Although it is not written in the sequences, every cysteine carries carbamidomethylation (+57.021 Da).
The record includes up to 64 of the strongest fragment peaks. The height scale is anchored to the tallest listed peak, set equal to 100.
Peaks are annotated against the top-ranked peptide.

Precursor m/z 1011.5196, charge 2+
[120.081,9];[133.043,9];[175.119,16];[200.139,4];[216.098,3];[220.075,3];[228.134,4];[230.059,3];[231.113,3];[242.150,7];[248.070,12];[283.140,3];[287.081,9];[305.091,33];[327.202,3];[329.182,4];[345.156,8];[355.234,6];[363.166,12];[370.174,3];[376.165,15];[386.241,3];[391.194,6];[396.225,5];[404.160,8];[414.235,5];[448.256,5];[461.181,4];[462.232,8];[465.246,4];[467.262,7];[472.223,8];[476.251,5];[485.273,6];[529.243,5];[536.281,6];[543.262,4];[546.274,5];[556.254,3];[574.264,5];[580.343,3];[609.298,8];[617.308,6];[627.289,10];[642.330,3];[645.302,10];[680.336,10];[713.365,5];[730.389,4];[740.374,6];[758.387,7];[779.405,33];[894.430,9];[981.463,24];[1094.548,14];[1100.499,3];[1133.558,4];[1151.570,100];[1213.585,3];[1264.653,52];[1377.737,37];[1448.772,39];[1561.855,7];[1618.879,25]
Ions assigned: 175.119 y1 +R | 391.194 y3 +SE | 462.232 y4 +A | 609.298 y5 +F | 680.336 y6 +A | 779.405 y7 +V | 894.430 y8 +D | 981.463 y9 +S | 1094.548 y10 +L | 1151.570 y11 +G | 1264.653 y12 +I | 1377.737 y13 +L | 1448.772 y14 +A | 1561.855 y15 +L | 1618.879 y16 +G | 248.070 b2 +CS | 305.091 b3 +G | 404.160 b4 +V | 461.181 b5 +G | 574.264 b6 +L | 645.302 b7 +A | 758.387 b8 +L | 1133.558 y11-18 | 230.059 b2-18 | 287.081 b3-18 | 556.254 b6-18 | 627.289 b7-18 | 740.374 b8-18 | 133.043 a1 | 220.075 a2 | 376.165 a4 | 546.274 a6 | 617.308 a7 | 730.389 a8 | 242.150 GLA internal | 327.202 GVGL internal | 355.234 GLAL internal | 120.081 Imm-F
Sequence: CSGVGLALIGLSDVAFASER, high
Molecular formula: C87H144N24O29S | Precursor mass error: -0.3 ppm | Intensity explained: 82% | Backbone bonds with an ion: 17 of 19 | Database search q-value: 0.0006 | Measured neutral mass: 2021.025 Da | Order taken from the database: C1-S2, S18-E19

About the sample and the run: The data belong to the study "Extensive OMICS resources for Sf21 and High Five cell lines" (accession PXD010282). The study covers Spodoptera frugiperda and Trichoplusia ni. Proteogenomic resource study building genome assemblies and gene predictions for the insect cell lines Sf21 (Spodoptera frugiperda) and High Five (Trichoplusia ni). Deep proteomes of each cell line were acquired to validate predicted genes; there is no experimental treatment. Experimental condition: strain: Sf21; material: cells; extract: tryptic peptides, high pH reversed-phase prefractionated; method: MaxQuant Andromeda peak list, HCD FTMS. The digest was prepared with trypsin. Peaks come from MaxQuant's processed lists, in which most multiply charged fragments are given as 1+.